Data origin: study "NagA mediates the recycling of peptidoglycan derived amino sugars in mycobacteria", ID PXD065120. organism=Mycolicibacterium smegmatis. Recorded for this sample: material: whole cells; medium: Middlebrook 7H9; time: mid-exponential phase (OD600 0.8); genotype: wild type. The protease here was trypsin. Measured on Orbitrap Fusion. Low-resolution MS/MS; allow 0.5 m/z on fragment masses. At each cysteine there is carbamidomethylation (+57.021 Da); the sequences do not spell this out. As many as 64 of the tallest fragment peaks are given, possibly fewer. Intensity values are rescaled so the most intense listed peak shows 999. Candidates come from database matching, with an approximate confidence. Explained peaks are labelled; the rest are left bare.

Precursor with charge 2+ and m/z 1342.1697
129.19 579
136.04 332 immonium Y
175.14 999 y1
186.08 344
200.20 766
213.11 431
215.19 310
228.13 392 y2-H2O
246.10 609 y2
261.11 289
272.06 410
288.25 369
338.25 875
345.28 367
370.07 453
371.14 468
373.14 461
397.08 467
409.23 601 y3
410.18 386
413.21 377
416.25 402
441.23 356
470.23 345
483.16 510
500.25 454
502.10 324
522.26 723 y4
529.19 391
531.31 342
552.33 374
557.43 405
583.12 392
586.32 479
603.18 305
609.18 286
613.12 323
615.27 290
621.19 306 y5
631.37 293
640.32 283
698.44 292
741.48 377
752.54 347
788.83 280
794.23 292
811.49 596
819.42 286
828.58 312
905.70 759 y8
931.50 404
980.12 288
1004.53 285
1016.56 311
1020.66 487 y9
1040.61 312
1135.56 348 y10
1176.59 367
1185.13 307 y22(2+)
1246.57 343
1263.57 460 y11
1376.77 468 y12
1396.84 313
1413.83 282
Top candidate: GGSLQSGNGAYTLTLQDDGNLVLYAR - probable
PTMs: none
Molecular formula: C115H183N33O41
Mass error: -0.0 ppm
Backbone bonds with an ion: 11 of 25
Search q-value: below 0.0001
Residues the ladder does not order: G1-L4, Q5-T14, G19-L21